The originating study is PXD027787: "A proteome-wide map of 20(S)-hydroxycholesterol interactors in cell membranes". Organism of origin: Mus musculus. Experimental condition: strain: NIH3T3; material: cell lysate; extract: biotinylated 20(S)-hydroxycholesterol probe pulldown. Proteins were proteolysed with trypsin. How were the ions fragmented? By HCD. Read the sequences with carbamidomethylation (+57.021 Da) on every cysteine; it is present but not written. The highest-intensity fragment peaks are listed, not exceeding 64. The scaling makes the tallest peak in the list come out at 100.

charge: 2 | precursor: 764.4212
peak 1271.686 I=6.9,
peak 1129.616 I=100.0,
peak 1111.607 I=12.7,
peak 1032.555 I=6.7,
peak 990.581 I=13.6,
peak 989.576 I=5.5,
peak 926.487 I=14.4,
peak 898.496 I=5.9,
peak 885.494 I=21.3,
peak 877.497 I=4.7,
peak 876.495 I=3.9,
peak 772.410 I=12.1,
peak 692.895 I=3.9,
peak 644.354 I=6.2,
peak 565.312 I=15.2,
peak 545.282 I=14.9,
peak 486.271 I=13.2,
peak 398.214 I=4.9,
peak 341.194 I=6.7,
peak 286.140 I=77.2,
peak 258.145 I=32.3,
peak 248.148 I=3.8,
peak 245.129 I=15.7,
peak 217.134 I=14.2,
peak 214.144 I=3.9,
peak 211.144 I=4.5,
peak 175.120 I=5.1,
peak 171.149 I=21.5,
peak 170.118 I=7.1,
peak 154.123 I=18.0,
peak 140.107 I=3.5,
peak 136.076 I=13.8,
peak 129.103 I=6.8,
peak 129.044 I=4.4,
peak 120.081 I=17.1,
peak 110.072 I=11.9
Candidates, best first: {"DGIIPFLQVFGHGK": "99%"}
Calculated monoisotopic mass: 1526.8245 Da
Precursor mass error: +2.2 ppm
Backbone bonds with an ion: 9 of 13
Protein match: Solute carrier family 12 member 7 (Slc12a7, Q9WVL3)
Order not shown by the fragments: D1-I3, H12-K14
Assigned peaks: 110.072 is H immonium; 120.081 is F immonium; 129.103 is y1-H2O; 211.144 is int. IP; 217.134 is int. PF-CO; 245.129 is int. PF; 258.145 is a3; 286.140 is b3; 341.194 is y3; 398.214 is y4; 486.271 is int. PFLQ; 545.282 is y5; 565.312 is y10²⁺; 644.354 is y6; 772.410 is y7; 885.494 is y8; 1032.555 is y9; 1129.616 is y10